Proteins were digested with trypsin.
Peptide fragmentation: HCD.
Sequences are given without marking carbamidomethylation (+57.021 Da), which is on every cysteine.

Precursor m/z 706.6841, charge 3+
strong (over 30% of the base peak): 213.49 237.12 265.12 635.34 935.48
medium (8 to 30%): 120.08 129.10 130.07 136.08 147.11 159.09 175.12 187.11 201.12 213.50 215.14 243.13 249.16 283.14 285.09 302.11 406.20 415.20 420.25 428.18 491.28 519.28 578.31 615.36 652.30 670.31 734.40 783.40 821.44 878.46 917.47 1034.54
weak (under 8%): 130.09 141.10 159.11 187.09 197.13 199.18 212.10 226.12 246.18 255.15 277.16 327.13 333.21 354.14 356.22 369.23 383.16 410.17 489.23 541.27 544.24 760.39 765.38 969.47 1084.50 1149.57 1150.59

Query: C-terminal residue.
Residue: lysine (K).

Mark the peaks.
147.11 → y1+
246.18 → y2+
333.21 → y3+
420.25 → y4+
491.28 → y5+
578.31 → y6+
635.34 → y7+
734.40 → y8+
821.44 → y9+
878.46 → y10+
935.48 → y11+
1034.54 → y12+
1149.57 → y13+
265.12 → b2+
428.18 → b3+
541.27 → b4+
670.31 → b5+
783.40 → b6+
969.47 → b7+
1084.50 → b8+
129.10 → y1-H2O+
130.09 → y1-NH3+
917.47 → y11-H2O+
410.17 → b3-H2O+
652.30 → b5-H2O+
765.38 → b6-H2O+
237.12 → a2+
159.11 → int. SV-CO
187.11 → int. SV
215.14 → int. IE-CO
243.13 → int. IE
249.16 → int. YI-CO
277.16 → int. YI
302.11 → int. WD
327.13 → int. YY
356.22 → int. IEL
406.20 → int. YIE
415.20 → int. LWD
519.28 → int. YIEL
544.24 → int. ELWD
136.08 → immonium Y
159.09 → immonium W

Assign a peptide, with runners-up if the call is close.
TYYIELWDVGGSVGSASSVK (prob. 0.99)